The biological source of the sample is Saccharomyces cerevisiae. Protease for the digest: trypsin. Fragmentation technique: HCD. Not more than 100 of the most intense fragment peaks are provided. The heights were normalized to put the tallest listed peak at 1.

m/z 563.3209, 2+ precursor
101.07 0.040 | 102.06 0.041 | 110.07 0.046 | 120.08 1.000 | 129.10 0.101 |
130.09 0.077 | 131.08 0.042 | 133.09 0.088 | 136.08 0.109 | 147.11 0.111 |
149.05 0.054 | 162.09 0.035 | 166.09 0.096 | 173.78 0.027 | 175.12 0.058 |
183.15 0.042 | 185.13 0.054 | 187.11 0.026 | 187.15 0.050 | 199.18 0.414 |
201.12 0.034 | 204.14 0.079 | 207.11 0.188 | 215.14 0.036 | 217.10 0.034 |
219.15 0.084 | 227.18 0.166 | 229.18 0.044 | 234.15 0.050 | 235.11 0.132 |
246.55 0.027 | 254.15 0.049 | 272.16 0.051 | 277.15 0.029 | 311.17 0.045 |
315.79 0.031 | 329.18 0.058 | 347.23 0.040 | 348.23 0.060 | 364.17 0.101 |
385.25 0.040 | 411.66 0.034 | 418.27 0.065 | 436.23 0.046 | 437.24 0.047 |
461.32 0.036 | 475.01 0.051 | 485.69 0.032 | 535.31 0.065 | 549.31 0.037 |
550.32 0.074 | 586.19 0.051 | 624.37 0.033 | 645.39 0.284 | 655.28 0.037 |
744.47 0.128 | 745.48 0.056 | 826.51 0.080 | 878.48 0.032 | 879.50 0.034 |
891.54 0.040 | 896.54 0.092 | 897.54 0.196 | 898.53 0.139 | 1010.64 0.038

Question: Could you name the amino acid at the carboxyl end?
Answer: Lysine (K).

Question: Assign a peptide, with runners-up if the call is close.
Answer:
1) FSFVGGITIGK (prob. 99%)

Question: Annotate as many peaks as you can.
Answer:
120.08 Imm-F
129.10 y1-H2O
130.09 y1-NH3
147.11 y1
187.11 y2-NH3
187.15 int(IT-CO)
204.14 y2
207.11 a2
215.14 int(IT)
217.10 b2-H2O
235.11 b2
254.15 int(GIT-H2O)
272.16 int(GIT)
329.18 int(GGIT)
364.17 b3-H2O
385.25 int(GITI)
418.27 y4
645.39 y7
744.47 y8
891.54 y9

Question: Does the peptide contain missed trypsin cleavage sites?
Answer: No site was missed.